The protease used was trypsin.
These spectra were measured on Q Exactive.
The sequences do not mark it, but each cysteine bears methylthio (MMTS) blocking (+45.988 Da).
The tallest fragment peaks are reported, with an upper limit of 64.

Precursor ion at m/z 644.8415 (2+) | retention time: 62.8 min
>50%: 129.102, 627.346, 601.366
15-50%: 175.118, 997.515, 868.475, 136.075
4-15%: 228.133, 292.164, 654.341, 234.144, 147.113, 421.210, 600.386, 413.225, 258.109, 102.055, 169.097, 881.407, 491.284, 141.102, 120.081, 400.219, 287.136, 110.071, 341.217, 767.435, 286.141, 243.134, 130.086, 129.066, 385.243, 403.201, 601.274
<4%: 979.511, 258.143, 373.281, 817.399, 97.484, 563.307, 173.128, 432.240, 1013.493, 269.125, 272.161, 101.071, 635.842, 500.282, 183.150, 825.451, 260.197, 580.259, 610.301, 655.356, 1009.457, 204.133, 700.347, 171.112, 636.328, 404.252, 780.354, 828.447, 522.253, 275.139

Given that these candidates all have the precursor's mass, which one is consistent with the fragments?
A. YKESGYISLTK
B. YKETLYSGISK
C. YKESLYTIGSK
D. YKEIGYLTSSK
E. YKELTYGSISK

Final answer: B, YKETLYSGISK.

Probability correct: 0.99
Marked peaks: 102.055 [E immonium], 129.102 [y1-H2O], 130.086 [y1-NH3], 136.075 [Y immonium], 147.113 [y1], 234.144 [y2], 258.143 [internal SGI], 275.139 [b2-NH3], 292.164 [b2], 403.201 [b3-H2O], 404.252 [y4], 421.210 [b3], 491.284 [y5], 522.253 [b4], 563.307 [y10²⁺], 635.842 [p-H2O²⁺], 636.328 [p-NH3²⁺], 654.341 [y6], 767.435 [y7], 868.475 [y8], 979.511 [y9-H2O], 997.515 [y9]